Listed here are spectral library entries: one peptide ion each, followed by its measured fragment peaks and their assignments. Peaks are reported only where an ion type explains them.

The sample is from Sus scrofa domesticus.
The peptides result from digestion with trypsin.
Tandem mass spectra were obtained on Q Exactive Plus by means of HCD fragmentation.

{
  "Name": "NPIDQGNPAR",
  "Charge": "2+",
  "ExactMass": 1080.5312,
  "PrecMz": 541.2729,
  "mz": [757.356, 642.330, 514.273, 308.159, 870.441, 175.119, 343.208, 325.185, 484.250, 212.103, 184.108, 307.176, 195.076],
  "intensity": [100, 38, 35, 35, 31, 30, 22, 21, 19, 13, 13, 12, 10],
  "ion": ["y7", "y6", "y5", "b3-NH3", "y8", "y1", "y3", "b3", "y9²⁺", "b2", "a2", "b3-H2O", "b2-NH3"]
}
ID confidence: confident, 99%

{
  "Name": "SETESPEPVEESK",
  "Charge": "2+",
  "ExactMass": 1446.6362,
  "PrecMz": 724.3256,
  "mz": [914.444, 688.350, 217.081, 318.129, 1001.477, 231.097, 189.087, 300.119, 234.145, 429.160, 492.230, 213.087, 203.102, 102.055, 457.724, 516.190, 455.211],
  "intensity": [100, 88, 73, 67, 57, 47, 44, 28, 20, 19, 18, 18, 16, 14, 13, 13, 12],
  "ion": ["y8", "y6", "b2", "b3", "y9", "internal ET", "a2", "b3-H2O", "y2", "b4-H2O", "y4", "internal ET-H2O", "internal ET-CO", "imm. E", "y8²⁺", "b5-H2O", "internal EPVE"]
}
ID confidence: confident, 99%

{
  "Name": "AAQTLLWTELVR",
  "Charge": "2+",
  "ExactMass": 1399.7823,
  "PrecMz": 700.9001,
  "mz": [916.524, 803.441, 1130.656, 1029.611, 617.362, 101.071, 354.177, 175.119, 143.082, 271.140, 467.261, 372.188, 115.087, 212.103, 387.271, 516.314, 620.856, 230.113, 485.272, 200.103, 215.139, 159.092, 274.187, 457.277, 300.170, 1258.714, 187.144, 580.347],
  "intensity": [100, 89, 43, 35, 33, 30, 22, 20, 15, 15, 15, 12, 12, 12, 11, 10, 10, 8, 7, 6, 6, 6, 6, 5, 4, 4, 4, 4],
  "ion": ["y7", "y6", "y9", "y8", "y5", "imm. Q", "b4-H2O", "y1", "b2", "b3", "b5-H2O", "b4", "a2", "internal QT-H2O", "y3", "y4", "y10-H2O²⁺", "internal QT", "b5", "internal AQ", "internal TL", "imm. W", "y2", "a5", "internal LW", "y10", "internal TL-CO", "b6-H2O"]
}
ID confidence: confident, 99%

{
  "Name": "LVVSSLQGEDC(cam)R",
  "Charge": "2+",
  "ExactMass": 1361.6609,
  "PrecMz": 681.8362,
  "mz": [1051.445, 213.159, 185.165, 636.240, 1150.511, 335.148, 764.296, 964.413, 877.380, 175.119, 747.270],
  "intensity": [100, 93, 92, 58, 54, 49, 31, 31, 27, 19, 16],
  "ion": ["y9", "b2", "a2", "y5", "y10", "y2", "y6", "y8", "y7", "y1", "y6-NH3"]
}
ID confidence: confident, 99%

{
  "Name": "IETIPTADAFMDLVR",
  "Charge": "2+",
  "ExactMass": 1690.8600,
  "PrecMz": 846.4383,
  "mz": [1235.608, 326.171, 344.181, 243.134, 618.308, 215.139, 851.443, 387.271, 1037.506, 439.255, 175.119, 1449.726, 1138.551],
  "intensity": [100, 40, 37, 36, 12, 12, 8, 7, 7, 6, 6, 5, 5],
  "ion": ["y11", "b3-H2O", "b3", "b2", "y11²⁺", "a2", "y7", "y3", "y9", "b4-H2O", "y1", "y13", "y10"]
}
ID confidence: confident, 99%